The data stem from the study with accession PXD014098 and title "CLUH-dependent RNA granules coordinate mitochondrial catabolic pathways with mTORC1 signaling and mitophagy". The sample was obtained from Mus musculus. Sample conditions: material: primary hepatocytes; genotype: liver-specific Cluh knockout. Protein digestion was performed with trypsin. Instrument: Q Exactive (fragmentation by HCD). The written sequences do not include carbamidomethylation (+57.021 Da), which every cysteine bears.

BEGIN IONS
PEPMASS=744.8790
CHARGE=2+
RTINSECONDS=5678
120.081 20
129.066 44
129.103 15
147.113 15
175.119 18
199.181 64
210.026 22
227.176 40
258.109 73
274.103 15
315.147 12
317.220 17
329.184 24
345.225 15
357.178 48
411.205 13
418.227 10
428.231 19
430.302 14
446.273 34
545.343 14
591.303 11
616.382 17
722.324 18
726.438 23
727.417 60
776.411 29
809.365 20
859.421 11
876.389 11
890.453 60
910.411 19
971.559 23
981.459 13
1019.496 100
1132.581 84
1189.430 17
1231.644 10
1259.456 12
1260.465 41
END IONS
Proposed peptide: GAQ(deam)VIENCAVTGIR (confidence 0.98)
Modifications: deamidation on Q3 | Theoretical neutral mass: 1487.7402 Da | Matched intensity: 51% | Bonds covered: 11 of 13 | Order not fixed by the main ion series: G1-A2, G12-I13
Peaks accounted for:
- y9, 1019.50
- y10, 1132.58
- b3, 258.11
- y8, 890.45
- b4, 357.18
- b2, 129.07
- y4, 446.27
- y7, 776.41
- a4, 329.18
- y1, 175.12
- y6, 616.38
- y3, 345.23
- y5, 545.34
- y11, 1231.64